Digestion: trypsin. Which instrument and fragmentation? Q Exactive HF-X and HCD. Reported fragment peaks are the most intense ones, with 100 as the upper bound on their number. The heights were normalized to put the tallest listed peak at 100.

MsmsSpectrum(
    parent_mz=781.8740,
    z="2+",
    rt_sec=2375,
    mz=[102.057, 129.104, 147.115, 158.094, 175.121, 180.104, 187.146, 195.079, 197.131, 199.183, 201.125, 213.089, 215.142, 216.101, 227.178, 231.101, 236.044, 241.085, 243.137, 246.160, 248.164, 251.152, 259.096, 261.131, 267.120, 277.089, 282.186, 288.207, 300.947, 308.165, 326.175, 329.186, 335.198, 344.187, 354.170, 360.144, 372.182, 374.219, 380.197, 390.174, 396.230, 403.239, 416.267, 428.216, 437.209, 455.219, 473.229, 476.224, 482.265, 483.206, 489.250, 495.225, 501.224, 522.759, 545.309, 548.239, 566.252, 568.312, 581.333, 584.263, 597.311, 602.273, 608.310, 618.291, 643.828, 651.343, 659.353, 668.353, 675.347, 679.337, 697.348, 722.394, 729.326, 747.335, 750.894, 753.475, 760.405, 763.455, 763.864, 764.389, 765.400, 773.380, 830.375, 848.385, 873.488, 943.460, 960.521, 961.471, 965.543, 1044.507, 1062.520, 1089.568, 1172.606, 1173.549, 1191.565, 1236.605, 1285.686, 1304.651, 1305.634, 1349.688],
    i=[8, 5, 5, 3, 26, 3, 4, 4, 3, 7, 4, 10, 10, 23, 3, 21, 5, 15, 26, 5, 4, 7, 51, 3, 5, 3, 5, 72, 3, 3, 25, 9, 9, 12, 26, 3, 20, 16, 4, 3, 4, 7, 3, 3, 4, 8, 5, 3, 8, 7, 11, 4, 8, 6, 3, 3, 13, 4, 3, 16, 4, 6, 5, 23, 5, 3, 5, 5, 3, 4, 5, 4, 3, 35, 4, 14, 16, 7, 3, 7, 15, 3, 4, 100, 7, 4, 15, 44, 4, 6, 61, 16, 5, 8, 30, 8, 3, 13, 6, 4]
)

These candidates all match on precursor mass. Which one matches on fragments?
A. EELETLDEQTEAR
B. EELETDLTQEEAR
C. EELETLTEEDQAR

It's C: EELETLTEEDQAR. b and y ions matched: 12 for A, 11 for B and 15 for C.

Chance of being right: 99%
Peak assignments: 848.385: y7, 1062.520: y9, 259.096: b2, 961.471: y8, 747.335: y6, 1191.565: y10, 354.170: b3-18, 243.137: int. EL, 175.121: y1, 618.291: y5, 231.101: a2, 372.182: b3, 374.219: y3, 584.263: b5-18, 241.085: b2-18, 1304.651: y11, 344.187: a3, 489.250: y4, 215.142: int. TL, 501.224: b4, 1173.549: y10-18, 102.057: a1, 522.759: y9-18^2+, 1044.507: y9-18, 602.273: b5, 246.160: y2, 473.229: a4, 643.828: y11-18^2+, 697.348: b6-18, 830.375: y7-18, 187.146: int. TL-28, 943.460: y8-18, 729.326: y6-18, 158.094: y1-17, 197.131: int. TL-18, 360.144: int. TEE